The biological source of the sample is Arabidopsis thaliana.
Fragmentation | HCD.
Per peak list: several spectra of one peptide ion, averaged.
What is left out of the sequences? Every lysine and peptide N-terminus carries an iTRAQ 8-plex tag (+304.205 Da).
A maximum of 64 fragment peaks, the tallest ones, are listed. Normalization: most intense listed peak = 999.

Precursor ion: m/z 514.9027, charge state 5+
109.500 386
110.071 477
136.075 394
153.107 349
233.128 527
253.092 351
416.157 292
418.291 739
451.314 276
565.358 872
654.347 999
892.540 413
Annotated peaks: y1 = 451.314, b1 = 418.291, b2 = 565.358, b5 = 892.540, b8²⁺ = 654.347, HD internal = 253.092, DYH internal = 416.157, H immonium = 110.071, Y immonium = 136.075
Call: LFVLDYHDLLLPYVNK
Reliability: probable, 90%
Explained intensity: 79% | Bond coverage: 5 of 15 | Protein: Lipoxygenase 2, chloroplastic (LOX2, P38418) | Location: 461-476 | Species: Arabidopsis thaliana | Order not fixed by the main ion series: V3-D5, Y6-D8, L9-N15